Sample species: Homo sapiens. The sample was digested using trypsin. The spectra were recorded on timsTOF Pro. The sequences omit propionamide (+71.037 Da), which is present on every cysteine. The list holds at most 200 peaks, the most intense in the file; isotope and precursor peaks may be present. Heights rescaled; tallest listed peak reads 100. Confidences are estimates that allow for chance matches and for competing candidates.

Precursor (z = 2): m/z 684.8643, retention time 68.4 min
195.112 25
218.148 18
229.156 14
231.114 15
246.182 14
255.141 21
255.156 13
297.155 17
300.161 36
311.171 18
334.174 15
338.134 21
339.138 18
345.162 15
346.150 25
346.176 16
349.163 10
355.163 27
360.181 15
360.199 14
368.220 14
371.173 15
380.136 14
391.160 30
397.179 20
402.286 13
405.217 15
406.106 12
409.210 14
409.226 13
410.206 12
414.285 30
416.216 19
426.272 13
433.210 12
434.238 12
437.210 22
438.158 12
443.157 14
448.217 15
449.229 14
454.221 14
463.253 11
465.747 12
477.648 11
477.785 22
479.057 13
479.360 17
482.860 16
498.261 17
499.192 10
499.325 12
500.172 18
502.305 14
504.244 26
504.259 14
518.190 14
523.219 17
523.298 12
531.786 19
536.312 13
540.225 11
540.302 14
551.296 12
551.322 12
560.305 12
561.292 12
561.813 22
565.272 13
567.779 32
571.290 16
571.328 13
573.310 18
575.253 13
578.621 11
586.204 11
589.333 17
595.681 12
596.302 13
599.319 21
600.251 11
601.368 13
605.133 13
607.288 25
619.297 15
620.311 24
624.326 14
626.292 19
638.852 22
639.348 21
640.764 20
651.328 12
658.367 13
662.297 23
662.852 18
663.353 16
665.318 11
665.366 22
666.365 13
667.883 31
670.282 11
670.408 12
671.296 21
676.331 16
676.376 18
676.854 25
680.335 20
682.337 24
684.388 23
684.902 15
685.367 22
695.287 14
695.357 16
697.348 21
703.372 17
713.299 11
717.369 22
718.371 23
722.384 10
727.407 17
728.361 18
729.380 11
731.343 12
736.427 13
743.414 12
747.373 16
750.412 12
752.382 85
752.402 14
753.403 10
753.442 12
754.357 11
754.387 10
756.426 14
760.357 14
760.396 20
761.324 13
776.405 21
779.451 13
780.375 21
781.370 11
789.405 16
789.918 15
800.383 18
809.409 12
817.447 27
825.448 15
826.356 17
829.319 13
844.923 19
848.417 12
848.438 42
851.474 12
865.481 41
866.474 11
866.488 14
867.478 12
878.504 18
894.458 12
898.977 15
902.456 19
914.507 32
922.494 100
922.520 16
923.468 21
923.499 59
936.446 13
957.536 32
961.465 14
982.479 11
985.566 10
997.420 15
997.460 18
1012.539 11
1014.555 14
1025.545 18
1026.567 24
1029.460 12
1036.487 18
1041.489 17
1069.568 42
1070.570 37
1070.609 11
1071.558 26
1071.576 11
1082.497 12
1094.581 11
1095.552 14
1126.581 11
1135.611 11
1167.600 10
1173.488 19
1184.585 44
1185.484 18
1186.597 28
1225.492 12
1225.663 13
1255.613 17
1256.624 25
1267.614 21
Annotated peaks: {"300.16": "b(3)", "391.16": "internal ADFG", "433.21": "internal DFGL", "504.24": "b(5)", "551.32": "y(4)", "599.32": "b(6)-H2O", "665.37": "y(5)", "666.37": "y(5) M+1", "752.38": "y(6)", "800.38": "b(8)-H2O", "848.44": "y(7)-NH3", "865.48": "y(7)", "866.49": "y(7) M+1", "922.49": "y(8)", "923.50": "y(8) M+1", "1069.57": "y(9)", "1070.57": "y(9) M+1", "1071.58": "y(9) M+2", "1184.59": "y(10)", "1255.61": "y(11)", "1256.62": "y(11) M+1"}
Candidates, best first:
1. IADFGLSNLYQK: 99%
Theoretical neutral mass: 1367.7085 Da; Mass error: +4.0 ppm; Backbone bonds with an ion: 8 of 11; From protein: NUAK family SNF1-like kinase 1 (NUAK1, O60285); Position in protein: 194-205